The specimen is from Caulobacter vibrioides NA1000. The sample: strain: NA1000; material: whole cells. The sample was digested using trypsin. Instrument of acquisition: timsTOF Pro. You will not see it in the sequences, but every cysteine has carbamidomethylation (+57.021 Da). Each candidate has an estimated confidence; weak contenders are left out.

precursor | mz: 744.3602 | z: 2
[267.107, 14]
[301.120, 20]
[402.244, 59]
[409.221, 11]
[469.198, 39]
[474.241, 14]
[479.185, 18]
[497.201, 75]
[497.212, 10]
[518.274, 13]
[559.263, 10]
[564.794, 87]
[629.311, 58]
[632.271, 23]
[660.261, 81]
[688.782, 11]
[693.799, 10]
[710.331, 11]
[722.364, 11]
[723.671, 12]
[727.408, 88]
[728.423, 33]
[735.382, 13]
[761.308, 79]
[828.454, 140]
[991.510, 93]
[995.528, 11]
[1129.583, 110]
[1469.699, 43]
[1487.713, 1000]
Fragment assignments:
m/z 402.24: y3 +NIR
m/z 727.41: y6 +PLN[Deamidated]
m/z 828.45: y7 +T
m/z 991.51: y8 +Y
m/z 564.79: y9++ +H
m/z 629.31: y10++ +E
m/z 497.20: b4
m/z 660.26: b5 +Y
m/z 761.31: b6 +T
m/z 479.19: b4-H2O
m/z 1487.71: prec
Top hit: TEEHYTPLN[Deamidated]NIR - probable, 95%
Molecular formula: C64H98N18O23
Monoisotopic mass: 1486.7052 Da
Explained intensity: 81%
Backbone bonds with an ion: 6 of 11
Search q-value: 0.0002
Source protein: 2-oxoglutarate dehydrogenase E1 component (sucA, A0A0H3C4B5)
Position in protein: 677-688
Species: Caulobacter vibrioides
Order taken from the database: T1-E2, P7-N9, N10-R12